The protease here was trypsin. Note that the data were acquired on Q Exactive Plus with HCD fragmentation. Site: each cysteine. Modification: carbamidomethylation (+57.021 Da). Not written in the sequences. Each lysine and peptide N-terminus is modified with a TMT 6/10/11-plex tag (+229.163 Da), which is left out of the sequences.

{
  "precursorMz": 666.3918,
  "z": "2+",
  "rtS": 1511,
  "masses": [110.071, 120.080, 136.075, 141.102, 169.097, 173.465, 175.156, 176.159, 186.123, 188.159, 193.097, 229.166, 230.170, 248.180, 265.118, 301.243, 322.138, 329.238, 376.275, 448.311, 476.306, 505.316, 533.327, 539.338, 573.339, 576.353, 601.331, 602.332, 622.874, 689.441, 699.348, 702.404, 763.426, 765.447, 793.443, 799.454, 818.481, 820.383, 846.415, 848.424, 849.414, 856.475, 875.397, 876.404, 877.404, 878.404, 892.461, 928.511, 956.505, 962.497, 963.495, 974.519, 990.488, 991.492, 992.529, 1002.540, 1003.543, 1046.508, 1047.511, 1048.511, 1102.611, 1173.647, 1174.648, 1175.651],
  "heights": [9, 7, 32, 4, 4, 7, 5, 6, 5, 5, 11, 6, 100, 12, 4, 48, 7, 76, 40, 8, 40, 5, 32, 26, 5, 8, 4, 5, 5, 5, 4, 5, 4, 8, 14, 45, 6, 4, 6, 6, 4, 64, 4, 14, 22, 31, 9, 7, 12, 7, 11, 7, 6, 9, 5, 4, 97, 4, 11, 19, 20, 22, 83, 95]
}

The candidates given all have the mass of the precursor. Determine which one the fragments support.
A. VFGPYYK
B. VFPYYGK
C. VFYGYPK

Answer A: VFGPYYK.

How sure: 0.99
Ion assignments:
imm. F: 120.080
imm. Y: 136.075
whole tag: 230.170
a1: 301.243
b1: 329.238
y1: 376.275
a2: 448.311
b2: 476.306
b3: 533.327
y2: 539.338
y3: 702.404
a5: 765.447
b5: 793.443
y4: 799.454
y5: 856.475
a6: 928.511
b6: 956.505
y6: 1003.543